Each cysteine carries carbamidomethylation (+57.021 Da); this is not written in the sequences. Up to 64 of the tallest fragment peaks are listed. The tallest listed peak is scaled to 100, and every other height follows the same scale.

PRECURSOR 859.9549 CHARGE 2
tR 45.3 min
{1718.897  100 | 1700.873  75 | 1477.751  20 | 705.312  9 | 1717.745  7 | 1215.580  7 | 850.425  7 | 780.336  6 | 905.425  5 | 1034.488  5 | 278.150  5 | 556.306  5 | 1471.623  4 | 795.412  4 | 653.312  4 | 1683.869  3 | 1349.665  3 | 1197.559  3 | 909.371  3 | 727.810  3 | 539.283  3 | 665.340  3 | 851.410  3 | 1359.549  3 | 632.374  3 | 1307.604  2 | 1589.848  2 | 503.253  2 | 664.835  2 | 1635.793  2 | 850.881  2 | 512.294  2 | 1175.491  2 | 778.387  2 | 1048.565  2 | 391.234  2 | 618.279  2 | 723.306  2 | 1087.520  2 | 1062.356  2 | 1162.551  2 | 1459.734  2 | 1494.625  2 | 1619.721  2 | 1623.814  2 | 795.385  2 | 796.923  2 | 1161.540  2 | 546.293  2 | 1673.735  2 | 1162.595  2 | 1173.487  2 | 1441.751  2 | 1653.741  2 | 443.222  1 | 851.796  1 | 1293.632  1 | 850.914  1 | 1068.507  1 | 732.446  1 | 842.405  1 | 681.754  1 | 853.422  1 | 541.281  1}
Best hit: QLKGEDETSVQLIMK
How sure: 99%
Elemental formula: C73H127N19O26S
Calculated mass: 1717.8920 Da
Intensity explained: 46%
Cleavages seen: 8 of 14
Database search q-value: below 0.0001
From protein: Leucine-rich repeat-containing protein DDB_G0290503 isoform X1 (LOC106569441, A0ABM3CUI0)
Protein positions: 380-394
Observed mass: 1717.895 Da
Residues the ladder does not order: Q1-L2, G4-E5, E7-V10, M14-K15
What each peak is: 278.150 (y2); 391.234 (y3); 632.374 (y5); 1048.565 (y9); 1349.665 (y12); 1477.751 (y13); 556.306 (b5); 1087.520 (b10); 1215.580 (b11); 664.835 (b12^2+); 1441.751 (b13); 1459.734 (y13-H2O); 539.283 (b5-NH3); 1197.559 (b11-H2O); 778.387 (b14-NH3^2+); 1718.897 (parent); 665.340 (b12^2+ isotope)
Probable second peptide in the scan: QISNLQQSISDAEQR/2 at m/z 858.93, with 443.222 (b4); 503.253 (y4); 618.279 (y5); 705.312 (y6); 905.425 (y8); 1161.540 (y10)

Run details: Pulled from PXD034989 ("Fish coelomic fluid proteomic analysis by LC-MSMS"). The proteins had been digested by trypsin. Acquisition instrument: timsTOF Pro.